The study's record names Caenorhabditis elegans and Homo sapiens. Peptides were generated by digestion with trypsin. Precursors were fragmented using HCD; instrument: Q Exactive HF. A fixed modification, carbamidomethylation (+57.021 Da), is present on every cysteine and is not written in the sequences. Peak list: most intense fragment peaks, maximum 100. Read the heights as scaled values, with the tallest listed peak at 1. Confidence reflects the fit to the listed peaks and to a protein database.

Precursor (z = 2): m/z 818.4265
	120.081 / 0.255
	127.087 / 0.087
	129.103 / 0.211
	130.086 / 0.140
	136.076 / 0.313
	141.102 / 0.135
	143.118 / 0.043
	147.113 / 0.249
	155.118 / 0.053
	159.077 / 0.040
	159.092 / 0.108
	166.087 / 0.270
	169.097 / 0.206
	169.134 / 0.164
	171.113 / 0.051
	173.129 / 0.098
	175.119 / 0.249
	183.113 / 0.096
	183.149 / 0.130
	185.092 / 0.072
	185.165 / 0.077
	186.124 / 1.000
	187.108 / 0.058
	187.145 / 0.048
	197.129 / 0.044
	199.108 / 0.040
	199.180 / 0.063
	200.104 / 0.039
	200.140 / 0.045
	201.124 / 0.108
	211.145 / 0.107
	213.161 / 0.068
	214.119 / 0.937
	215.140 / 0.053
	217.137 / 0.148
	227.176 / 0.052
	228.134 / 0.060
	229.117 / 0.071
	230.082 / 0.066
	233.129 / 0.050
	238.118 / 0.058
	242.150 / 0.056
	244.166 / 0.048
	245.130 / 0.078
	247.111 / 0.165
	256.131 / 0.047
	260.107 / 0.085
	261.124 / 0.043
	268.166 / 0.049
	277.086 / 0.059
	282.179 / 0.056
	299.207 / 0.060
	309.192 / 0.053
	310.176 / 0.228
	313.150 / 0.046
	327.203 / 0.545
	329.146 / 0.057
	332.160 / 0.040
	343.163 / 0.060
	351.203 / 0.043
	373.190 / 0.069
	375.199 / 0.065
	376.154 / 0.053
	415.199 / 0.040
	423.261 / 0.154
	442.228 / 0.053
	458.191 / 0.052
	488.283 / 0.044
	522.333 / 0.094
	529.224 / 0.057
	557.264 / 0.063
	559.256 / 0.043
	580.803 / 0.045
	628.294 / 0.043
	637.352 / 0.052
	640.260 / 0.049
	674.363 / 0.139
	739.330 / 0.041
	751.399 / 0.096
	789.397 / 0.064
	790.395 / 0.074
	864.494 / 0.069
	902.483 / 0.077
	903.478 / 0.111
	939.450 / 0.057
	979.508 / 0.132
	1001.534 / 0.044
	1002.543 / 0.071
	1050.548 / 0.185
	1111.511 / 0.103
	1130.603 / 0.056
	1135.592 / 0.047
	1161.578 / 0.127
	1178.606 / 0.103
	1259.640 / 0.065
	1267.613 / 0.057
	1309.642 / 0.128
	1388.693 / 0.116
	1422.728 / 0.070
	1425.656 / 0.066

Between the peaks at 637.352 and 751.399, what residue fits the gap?
Observed 114.047, residue mass 114.043, matched to asparagine (N).

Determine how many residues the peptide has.
The peptide is 14 residues long.

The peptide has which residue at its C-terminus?
Lysine, symbol K.

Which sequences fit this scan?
{"NVLMQADLNDVLYK": "almost certain"}

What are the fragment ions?
129.103 (y1-H2O+) | 130.086 (y1-NH3+) | 136.076 (immonium Y) | 147.113 (y1+) | 185.165 (VL-CO internal) | 186.124 (a2+) | 200.104 (QA internal) | 200.140 (LN-CO internal) | 201.124 (DL-CO internal) | 213.161 (VL internal) | 214.119 (b2+) | 217.137 (LM-CO internal) | 228.134 (LN internal) | 229.117 (DL internal) | 245.130 (LM internal) | 260.107 (MQ internal) | 299.207 (a3+) | 309.192 (b3-H2O+) | 310.176 (y2+) | 327.203 (b3+) | 329.146 (NDV internal) | 343.163 (DLN internal) | 373.190 (LMQ internal) | 423.261 (y3+) | 442.228 (LNDV internal) | 458.191 (DLND internal) | 522.333 (y4+) | 580.803 (y10-H2O++) | 637.352 (y5+) | 751.399 (y6+) | 979.508 (y8+) | 1050.548 (y9+) | 1161.578 (y10-NH3+) | 1178.606 (y10+) | 1309.642 (y11+) | 1422.728 (y12+)

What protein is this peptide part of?
ABC transmembrane type-1 domain-containing protein (mrp-3, Q19048, Caenorhabditis elegans), residues 711 to 724.

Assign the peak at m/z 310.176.
Peak m/z 310.176 -> y2+: the last 2 residues (YK), charge 1+.